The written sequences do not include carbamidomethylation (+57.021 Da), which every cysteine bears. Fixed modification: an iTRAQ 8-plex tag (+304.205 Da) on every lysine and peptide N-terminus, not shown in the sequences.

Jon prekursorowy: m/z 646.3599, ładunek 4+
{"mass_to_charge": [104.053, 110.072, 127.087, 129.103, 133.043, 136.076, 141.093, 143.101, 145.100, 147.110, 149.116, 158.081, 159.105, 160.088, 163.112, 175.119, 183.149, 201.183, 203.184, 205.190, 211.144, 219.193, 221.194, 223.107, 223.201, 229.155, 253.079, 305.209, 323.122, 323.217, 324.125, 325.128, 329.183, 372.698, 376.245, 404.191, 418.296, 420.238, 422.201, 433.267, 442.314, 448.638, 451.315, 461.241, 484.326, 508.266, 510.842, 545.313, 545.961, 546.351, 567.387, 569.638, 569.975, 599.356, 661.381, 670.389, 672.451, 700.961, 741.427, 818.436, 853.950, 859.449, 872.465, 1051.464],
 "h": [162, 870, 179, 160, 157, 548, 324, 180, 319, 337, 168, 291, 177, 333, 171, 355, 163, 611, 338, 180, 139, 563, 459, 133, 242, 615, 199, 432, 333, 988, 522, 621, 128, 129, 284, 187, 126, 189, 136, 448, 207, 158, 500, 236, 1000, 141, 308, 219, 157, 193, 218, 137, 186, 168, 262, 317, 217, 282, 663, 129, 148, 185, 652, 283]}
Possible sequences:
* AGIDCDDMGPIIHKK (99%)
Mods: only the fixed ones
Calculated mass: 2581.4124 Da
Mass error: -0.8 ppm
Share of listed intensity explained: 23%
Cleavages seen: 11 of 14
Observed mass: 2581.410 Da
Stretches of unproven order: C5-D7, P10-I11
Explained peaks: 451.315 (y1); 442.314 (y2^2); 510.842 (y3^2); 567.387 (y4^2); 672.451 (y6^2); 448.638 (y6^3); 700.961 (y7^2); 376.245 (b1); 433.267 (b2); 546.351 (b3); 661.381 (b4); 1051.464 (b7); 104.053 (immonium M); 110.072 (immonium H); 133.043 (immonium C(cam))

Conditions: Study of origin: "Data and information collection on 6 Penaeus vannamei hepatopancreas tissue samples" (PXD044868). Species: Penaeus vannamei. Recorded for this sample: material: hepatopancreas; treatment: white spot syndrome virus infection; time: 12 h post infection. The digestion used trypsin. The experiment used Q Exactive HF as its mass spectrometer.